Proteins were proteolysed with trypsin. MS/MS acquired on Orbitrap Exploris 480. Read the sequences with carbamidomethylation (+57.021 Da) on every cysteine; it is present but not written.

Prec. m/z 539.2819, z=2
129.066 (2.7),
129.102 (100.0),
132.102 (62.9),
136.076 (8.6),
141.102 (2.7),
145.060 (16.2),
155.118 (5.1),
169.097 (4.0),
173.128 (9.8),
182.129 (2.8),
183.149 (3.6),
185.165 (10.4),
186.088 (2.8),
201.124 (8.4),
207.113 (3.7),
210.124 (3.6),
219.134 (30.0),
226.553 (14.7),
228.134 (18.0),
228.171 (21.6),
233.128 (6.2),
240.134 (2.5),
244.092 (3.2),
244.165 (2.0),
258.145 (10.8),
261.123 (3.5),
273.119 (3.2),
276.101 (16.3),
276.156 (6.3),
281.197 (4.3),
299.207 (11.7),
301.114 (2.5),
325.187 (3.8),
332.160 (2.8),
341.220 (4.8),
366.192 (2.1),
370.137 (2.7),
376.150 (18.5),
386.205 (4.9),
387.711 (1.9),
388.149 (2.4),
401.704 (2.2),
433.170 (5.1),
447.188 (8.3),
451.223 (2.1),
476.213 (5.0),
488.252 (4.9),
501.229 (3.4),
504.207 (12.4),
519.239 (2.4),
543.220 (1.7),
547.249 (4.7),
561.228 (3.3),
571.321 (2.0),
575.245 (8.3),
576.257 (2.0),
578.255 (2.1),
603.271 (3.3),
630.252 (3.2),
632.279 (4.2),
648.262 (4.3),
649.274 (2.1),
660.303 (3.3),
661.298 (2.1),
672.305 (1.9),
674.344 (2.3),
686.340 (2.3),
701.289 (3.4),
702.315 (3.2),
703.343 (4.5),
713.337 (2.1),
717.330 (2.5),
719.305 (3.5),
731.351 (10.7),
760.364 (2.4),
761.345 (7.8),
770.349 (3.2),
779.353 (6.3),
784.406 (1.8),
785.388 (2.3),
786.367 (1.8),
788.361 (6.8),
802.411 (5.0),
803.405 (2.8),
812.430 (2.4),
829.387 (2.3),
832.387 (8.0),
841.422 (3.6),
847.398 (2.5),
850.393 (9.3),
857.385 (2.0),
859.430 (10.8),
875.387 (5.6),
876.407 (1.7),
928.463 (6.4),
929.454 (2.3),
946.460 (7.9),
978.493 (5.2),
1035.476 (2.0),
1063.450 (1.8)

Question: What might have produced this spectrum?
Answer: VKAPYDGAGSL
Certainty: almost certain

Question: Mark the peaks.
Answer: y_1+ = 132.102 | imm. Y = 136.076 | int GAG = 186.088 | y_2-H2O+ = 201.124 | y_2+ = 219.134 | b_2+ = 228.171 | int DGA = 244.092 | y_3-H2O+ = 258.145 | int GAGS = 273.119 | y_3+ = 276.156 | b_3-H2O+ = 281.197 | b_3+ = 299.207 | int DGAG = 301.114 | int APY = 332.160 | b_7++ = 366.192 | int PYD = 376.150 | y_5-H2O+ = 386.205 | b_8++ = 401.704 | int PYDG = 433.170 | int APYD = 447.188 | y_6-H2O+ = 501.229 | int PYDGA = 504.207 | y_6+ = 519.239 | int PYDGAG = 561.228 | b_6+ = 674.344 | y_8-H2O+ = 761.345 | y_8+ = 779.353 | b_8-H2O+ = 784.406 | b_8-NH3+ = 785.388 | b_8+ = 802.411 | y_9-H2O+ = 832.387 | b_9-H2O+ = 841.422 | y_9+ = 850.393 | b_9+ = 859.430 | b_10-H2O+ = 928.463 | b_10+ = 946.460 | y_10+ = 978.493

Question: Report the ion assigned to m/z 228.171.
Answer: The peak at m/z 228.171 is assigned to b_2+, which represents the first 2 residues (VK), charge 1+.

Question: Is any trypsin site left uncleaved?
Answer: 1, after K2.